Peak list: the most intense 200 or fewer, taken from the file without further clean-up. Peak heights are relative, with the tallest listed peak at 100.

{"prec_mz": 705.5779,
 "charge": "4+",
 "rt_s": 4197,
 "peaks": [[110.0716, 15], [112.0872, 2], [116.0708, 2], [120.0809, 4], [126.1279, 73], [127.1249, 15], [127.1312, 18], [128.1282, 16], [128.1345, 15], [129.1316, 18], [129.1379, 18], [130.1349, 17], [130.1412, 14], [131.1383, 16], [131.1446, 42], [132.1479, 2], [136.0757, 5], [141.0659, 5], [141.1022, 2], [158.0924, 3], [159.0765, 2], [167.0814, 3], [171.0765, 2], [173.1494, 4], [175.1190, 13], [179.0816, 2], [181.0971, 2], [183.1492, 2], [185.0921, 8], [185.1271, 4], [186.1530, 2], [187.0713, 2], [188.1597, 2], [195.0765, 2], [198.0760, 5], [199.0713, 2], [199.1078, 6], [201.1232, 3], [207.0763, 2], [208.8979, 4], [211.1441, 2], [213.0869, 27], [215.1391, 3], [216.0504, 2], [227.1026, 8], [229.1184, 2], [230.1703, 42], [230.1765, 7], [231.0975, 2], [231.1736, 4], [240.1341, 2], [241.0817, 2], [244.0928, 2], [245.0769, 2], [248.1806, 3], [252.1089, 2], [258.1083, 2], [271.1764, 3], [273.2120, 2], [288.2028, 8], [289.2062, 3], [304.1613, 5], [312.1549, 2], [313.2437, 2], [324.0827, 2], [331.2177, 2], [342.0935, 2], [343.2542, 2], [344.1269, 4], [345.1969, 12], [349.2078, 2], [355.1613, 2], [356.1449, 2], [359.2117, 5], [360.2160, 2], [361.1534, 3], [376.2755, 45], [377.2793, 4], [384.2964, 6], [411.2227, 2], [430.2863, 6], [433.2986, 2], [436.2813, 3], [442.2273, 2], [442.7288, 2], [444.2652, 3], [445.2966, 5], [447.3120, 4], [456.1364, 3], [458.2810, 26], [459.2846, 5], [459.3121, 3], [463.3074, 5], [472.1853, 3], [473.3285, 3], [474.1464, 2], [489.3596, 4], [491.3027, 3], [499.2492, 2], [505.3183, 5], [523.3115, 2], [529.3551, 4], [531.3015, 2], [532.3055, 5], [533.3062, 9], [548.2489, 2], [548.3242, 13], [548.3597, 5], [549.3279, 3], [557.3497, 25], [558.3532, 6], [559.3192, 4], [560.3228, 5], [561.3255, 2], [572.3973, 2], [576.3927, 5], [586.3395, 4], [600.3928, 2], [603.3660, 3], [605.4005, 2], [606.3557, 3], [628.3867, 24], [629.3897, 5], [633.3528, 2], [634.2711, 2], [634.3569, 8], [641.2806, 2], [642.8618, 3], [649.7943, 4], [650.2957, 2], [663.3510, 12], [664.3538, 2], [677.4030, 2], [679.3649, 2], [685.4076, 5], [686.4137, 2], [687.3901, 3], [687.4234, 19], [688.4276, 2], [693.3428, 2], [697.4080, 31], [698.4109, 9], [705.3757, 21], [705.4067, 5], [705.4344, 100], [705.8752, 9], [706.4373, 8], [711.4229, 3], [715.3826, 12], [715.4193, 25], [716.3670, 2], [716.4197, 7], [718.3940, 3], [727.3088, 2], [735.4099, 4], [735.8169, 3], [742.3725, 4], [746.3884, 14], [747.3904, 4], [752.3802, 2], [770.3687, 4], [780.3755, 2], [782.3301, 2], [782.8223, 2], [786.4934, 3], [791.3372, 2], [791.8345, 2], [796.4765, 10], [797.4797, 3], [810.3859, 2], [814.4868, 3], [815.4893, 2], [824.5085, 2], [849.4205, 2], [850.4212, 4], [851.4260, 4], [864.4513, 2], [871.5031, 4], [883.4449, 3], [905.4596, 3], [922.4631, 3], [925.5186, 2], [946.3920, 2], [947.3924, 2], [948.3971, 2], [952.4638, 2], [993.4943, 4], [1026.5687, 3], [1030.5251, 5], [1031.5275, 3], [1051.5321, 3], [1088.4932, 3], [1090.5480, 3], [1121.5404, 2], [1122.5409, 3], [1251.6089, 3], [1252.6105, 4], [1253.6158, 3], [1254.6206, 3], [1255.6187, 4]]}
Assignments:
  376.2755 y1 +K(tmt)
  491.3027 y2 +D
  548.3242 y3 +G
  663.3510 y4 +D
  810.3859 y5 +M(ox)
  345.1969 b1 +(tmt)-D
  458.2810 b2 +L
  557.3497 b3 +V
  628.3867 b4 +A
  715.4193 b5 +S
  814.4868 b6 +V
  1026.5687 b8 +PD
  531.3015 y3-NH3
  746.3884 y5-CH4SO
  883.4449 y6-CH4SO
  697.4080 b5-H2O
  796.4765 b6-H2O
  430.2863 a2
  529.3551 a3
  600.3928 a4
  687.4234 a5
  786.4934 a6
  312.1549 int(VPD)
  344.1269 int(PDM)
  472.1853 int(PDMQ)
  110.0716 Imm-H
  230.1703 whole tag
  126.1279 tag reporter
  127.1249 tag reporter
  127.1312 tag reporter
  128.1282 tag reporter
  128.1345 tag reporter
  129.1316 tag reporter
  129.1379 tag reporter
  130.1349 tag reporter
  130.1412 tag reporter
  131.1383 tag reporter
  131.1446 tag reporter
  132.1479 tag reporter isotope
  231.1736 whole tag isotope
  377.2793 y1 isotope
  459.2846 b2 isotope
  549.3279 y3 isotope
  558.3532 b3 isotope
  629.3897 b4 isotope
  664.3538 y4 isotope
  688.4276 a5 isotope
  698.4109 b5-H2O isotope
  716.4197 b5 isotope
  747.3904 y5-CH4SO isotope
  797.4797 b6-H2O isotope
  815.4893 b6 isotope
Candidate: (tmt)-DLVASVPDMQGDGEDNHM(ox)DGDK(tmt) (more likely than not, 65%) or (tmt)-DLVASVPDM(ox)QGDGEDNHMDGDK(tmt) (less likely, 35%)
Source protein: Dr1-associated corepressor (DRAP1, Q14919) | Location: 85-106

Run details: The sample analysed here came from Homo sapiens. Enzymatic digestion was performed using trypsin. These are HCD spectra acquired on Q Exactive HF.